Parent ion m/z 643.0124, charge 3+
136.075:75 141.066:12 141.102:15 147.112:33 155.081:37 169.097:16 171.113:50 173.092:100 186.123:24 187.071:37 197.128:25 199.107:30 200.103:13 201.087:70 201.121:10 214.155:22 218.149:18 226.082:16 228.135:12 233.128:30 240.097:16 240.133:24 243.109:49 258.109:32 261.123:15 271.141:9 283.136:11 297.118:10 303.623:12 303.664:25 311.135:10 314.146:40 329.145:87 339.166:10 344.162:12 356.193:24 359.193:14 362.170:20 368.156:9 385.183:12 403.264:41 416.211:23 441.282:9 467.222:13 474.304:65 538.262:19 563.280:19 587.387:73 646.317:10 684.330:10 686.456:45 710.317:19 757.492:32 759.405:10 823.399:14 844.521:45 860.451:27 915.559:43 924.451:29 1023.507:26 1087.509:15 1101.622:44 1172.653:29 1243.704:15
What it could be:
#1 AEQINQAAGEASAVLAK[+57.0215]AK (90%)
Modifications: carbamidomethylation on K17
Chemical formula: C81H139N25O29
Monoisotopic mass: 1926.0171 Da
Precursor mass error: -0.9 ppm
Bond coverage: 14 of 18
Source protein: Stomatin-like protein 2, mitochondrial (STOML2, Q9UJZ1)
Position in protein: 234-252
Organism: Homo sapiens
Observed mass: 1926.015 Da
Residues whose order the peaks leave open: A1-E2, I4-Q6, G9-E10
Fragment annotation:
ion	m/z
a2	173.092
b3	329.145
y5	587.387
b2	201.087
y4	474.304
internal AV	171.113
internal NQ	243.109
y8	844.521
y6	686.456
y11	1101.622
y9	915.559
y3	403.264
internal NQA	314.146
internal GE	187.071
y1	147.112
y7	757.492
internal EQ	258.109
y12	1172.653
internal QIN	356.193
b5-H2O	538.262
y2	218.149
internal EQ-H2O	240.097
y13	1243.704
internal QA	200.103
internal IN	228.135
internal NQAA	385.183
b6	684.330
b3-H2O	311.135
y2-NH3	201.121
internal QAA	271.141
internal LAK[+57.0215]A	441.282

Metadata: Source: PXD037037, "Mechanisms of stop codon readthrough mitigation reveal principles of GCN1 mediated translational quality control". Species in the dataset: Caenorhabditis elegans and Homo sapiens. The digestion used trypsin. Data were collected with HCD fragmentation on Q Exactive HF.